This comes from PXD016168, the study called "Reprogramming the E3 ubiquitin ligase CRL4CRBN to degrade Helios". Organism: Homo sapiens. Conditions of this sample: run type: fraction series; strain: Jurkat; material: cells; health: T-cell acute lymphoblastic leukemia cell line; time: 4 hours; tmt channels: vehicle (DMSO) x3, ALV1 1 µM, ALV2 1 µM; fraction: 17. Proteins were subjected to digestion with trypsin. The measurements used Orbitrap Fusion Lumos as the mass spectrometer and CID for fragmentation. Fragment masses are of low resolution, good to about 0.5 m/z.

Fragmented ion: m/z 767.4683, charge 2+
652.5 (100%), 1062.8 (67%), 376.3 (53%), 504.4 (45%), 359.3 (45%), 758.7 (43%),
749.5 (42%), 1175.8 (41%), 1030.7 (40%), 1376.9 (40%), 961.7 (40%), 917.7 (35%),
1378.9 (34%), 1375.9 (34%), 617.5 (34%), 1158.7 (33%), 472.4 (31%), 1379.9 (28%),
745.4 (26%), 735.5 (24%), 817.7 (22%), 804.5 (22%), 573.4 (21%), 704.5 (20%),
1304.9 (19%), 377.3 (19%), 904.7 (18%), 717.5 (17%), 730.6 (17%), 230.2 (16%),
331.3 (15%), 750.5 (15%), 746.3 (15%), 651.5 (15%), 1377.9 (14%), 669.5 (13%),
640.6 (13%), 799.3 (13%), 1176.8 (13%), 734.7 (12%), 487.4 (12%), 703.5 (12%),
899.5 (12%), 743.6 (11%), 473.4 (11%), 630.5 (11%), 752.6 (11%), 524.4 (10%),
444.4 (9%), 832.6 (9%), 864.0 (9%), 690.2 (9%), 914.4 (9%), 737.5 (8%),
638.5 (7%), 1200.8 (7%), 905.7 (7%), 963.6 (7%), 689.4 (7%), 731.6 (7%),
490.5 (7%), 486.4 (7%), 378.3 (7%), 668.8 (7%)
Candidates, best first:
1. [TMT6plex]-EITGSSLIQK[TMT6plex], 0.99
Mods: a TMT 6/10/11-plex tag on the N-terminus and a TMT 6/10/11-plex tag on K10 | Theoretical neutral mass: 1532.9180 Da | Share of listed intensity explained: 55% | Bond coverage: 9 of 9 | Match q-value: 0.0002 | Protein match: Condensin-2 complex subunit G2 (NCAPG2, Q86XI2) | Location: 931-940 | Protein's organism: Homo sapiens | Observed mass: 1532.922 Da | Stretches of unproven order: none
Ion assignments:
376.3 → y1
504.4 → y2
617.5 → y3
730.6 → y4
817.7 → y5
904.7 → y6
961.7 → y7
1062.8 → y8
1175.8 → y9
359.3 → b1
472.4 → b2
573.4 → b3
630.5 → b4
717.5 → b5
804.5 → b6
917.7 → b7
1030.7 → b8
1158.7 → b9
486.4 → y2-H2O
487.4 → y2-NH3
899.5 → b7-H2O
331.3 → a1
444.4 → a2
689.4 → a5
758.7 → precursor-H2O++
377.3 → y1 M+1
473.4 → b2 M+1
731.6 → y4 M+1
905.7 → y6 M+1
1176.8 → y9 M+1